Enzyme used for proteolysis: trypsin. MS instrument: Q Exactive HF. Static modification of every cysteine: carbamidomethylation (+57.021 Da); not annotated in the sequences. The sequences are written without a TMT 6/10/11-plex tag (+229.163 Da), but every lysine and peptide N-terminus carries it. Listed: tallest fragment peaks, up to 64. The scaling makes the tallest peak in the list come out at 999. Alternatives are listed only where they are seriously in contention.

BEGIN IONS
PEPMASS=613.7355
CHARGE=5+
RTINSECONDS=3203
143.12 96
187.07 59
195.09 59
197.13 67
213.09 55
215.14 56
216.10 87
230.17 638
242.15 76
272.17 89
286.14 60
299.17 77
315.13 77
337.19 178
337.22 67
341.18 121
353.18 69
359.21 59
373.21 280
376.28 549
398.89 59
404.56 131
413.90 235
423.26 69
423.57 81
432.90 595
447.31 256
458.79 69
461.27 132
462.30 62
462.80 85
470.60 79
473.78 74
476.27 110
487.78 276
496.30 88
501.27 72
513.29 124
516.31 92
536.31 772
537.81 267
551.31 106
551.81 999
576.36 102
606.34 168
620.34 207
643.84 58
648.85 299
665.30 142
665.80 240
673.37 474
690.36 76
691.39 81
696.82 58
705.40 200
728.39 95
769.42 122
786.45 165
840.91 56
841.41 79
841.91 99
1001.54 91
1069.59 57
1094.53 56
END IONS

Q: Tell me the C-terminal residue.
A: K (lysine).

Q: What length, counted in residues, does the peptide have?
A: The peptide is 20 residues long.

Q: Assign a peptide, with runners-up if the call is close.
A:
  EEKEQHGLQLQGEVSQLHCK - 99%

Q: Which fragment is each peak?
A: 187.07: internal-GE, 195.09: internal-HG, 216.10: internal-SQ, 230.17: cleaved tag, 242.15: internal-LQ, 286.14: internal-GEV, 299.17: internal-GLQ, 315.13: internal-QGE, 337.19: y3^2+, 359.21: b1, 376.28: y1, 413.90: b6^3+, 423.26: b3^2+, 432.90: b7^3+, 470.60: b8^3+, 487.78: b4^2+, 501.27: y6^2+, 513.29: b9^3+, 536.31: y2, 551.81: b5^2+, 620.34: b6^2+, 643.84: y9^2+, 648.85: b7^2+, 673.37: y3, 705.40: b8^2+, 769.42: b9^2+, 786.45: y4, 1001.54: y6

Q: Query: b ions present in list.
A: b1, b3, b4, b5, b6, b7, b8 and b9.

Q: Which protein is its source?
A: Early endosome antigen 1 (Eea1, Q8BL66), residues 403 to 422.

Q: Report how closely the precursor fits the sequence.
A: Calculated m/z: 613.7349; error: +1.0 ppm.

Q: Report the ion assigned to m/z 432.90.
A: For m/z 432.90, the assignment is b7^3+: the first 7 residues (EEKEQHG), charge 3+.